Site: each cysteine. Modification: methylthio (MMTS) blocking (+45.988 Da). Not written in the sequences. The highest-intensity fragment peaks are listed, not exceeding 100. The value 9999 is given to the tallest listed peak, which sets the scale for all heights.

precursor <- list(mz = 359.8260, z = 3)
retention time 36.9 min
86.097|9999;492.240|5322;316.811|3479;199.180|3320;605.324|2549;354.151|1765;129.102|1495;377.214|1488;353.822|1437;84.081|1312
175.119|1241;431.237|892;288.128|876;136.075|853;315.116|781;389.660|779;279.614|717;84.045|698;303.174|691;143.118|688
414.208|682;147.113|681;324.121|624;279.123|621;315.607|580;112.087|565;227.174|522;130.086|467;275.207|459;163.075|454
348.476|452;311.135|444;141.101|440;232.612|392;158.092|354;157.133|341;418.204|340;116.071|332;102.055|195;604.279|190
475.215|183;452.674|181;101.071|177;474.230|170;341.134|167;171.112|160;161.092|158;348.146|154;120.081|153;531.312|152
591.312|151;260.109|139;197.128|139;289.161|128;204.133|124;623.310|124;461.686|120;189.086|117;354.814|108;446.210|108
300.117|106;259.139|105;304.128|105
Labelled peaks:
Imm-E-H2O 84.045
Imm-L/I 86.097
Imm-Q 101.071
a1 102.055
Imm-R-NH3 112.087
y1-NH3 158.092
y1 175.119
y6^3 260.109
y2 303.174
y8^3 316.811
y5^2 341.134
precursor-H2O^3 353.822
precursor-NH3^3 354.151
y6^2 389.660
y3-NH3 414.208
y3 431.237
y7^2 446.210
Proposed peptides:
#1 EGIPPDQQR with a calcium ion in place of two protons (+37.947 Da) (unlocalised) (confidence 75%)
Precursor neutral mass: 1076.456 Da

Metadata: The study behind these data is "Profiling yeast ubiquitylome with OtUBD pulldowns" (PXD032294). Sample organism: Saccharomyces cerevisiae. The sample: material: whole cell lysate, affinity pulldown eluate; medium: YPD; time: mid-exponential phase. Proteins were digested with trypsin. These spectra were measured on Q Exactive.